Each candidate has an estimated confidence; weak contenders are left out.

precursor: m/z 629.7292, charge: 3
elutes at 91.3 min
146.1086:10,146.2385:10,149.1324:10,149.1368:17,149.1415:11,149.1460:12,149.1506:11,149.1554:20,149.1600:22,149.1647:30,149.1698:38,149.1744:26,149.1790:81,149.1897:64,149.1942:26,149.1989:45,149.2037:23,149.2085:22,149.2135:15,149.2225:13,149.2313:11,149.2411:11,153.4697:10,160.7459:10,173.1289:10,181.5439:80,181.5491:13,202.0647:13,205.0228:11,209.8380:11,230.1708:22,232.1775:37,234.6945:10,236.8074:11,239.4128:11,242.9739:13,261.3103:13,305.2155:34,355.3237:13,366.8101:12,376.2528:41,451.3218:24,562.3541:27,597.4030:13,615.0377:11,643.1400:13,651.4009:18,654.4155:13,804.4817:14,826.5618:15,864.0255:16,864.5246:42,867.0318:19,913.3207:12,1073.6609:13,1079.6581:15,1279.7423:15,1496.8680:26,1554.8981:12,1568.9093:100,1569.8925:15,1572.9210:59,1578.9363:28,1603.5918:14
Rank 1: (+304.21)-AVSIEK(+304.21)AEK(+304.21) 90%
Mods: a TMTpro tag on the N-terminus, a TMTpro tag on K6 and a TMTpro tag on K9; Chemical formula: C66[13C]21H150N14[15N]6O24; Calculated monoisotopic mass: 1886.1658 Da; Mass error: -0.0 ppm; Matched intensity: 12%; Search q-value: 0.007; Measured neutral mass: 1886.166 Da; Residues the ladder does not order: V2-S3, I4-E5
Peak identities:
146.1086:10 = none,146.2385:10 = none,149.1324:10 = none,149.1368:17 = none,149.1415:11 = none,149.1460:12 = none,149.1506:11 = none,149.1554:20 = none,149.1600:22 = none,149.1647:30 = none,149.1698:38 = none,149.1744:26 = none,149.1790:81 = none,149.1897:64 = none,149.1942:26 = none,149.1989:45 = none,149.2037:23 = none,149.2085:22 = none,149.2135:15 = none,149.2225:13 = none,149.2313:11 = none,149.2411:11 = none,153.4697:10 = none,160.7459:10 = none,173.1289:10 = none,181.5439:80 = none,181.5491:13 = none,202.0647:13 = none,205.0228:11 = none,209.8380:11 = none,230.1708:22 = none,232.1775:37 = none,234.6945:10 = none,236.8074:11 = none,239.4128:11 = none,242.9739:13 = none,261.3103:13 = none,305.2155:34 = whole tag,355.3237:13 = none,366.8101:12 = none,376.2528:41 = b1,451.3218:24 = y1,562.3541:27 = b3,597.4030:13 = none,615.0377:11 = none,643.1400:13 = none,651.4009:18 = y3,654.4155:13 = b7++,804.4817:14 = b5,826.5618:15 = none,864.0255:16 = none,864.5246:42 = none,867.0318:19 = none,913.3207:12 = none,1073.6609:13 = none,1079.6581:15 = none,1279.7423:15 = none,1496.8680:26 = none,1554.8981:12 = none,1568.9093:100 = none,1569.8925:15 = none,1572.9210:59 = none,1578.9363:28 = none,1603.5918:14 = none

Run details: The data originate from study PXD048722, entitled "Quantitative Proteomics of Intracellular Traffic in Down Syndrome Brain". The sample under study is from Mus musculus. The study asks whether chronic fluoxetine treatment in young adulthood changes the synaptic proteome of the cerebral cortex in the Ts65Dn Down syndrome mouse model compared with euploid littermates. Male trisomic and euploid mice received fluoxetine or water from 28 to 88 days of age (4 per group), and synaptic fractions were compared by multiplexed quantitative proteomics. Sample conditions: strain: Ts65Dn x B6C3F1 offspring; material: cerebral cortex synaptic fraction; extract: Triton-insoluble synaptic fraction. Peptides were generated by digestion with trypsin. The experiment used Orbitrap Fusion as its mass spectrometer.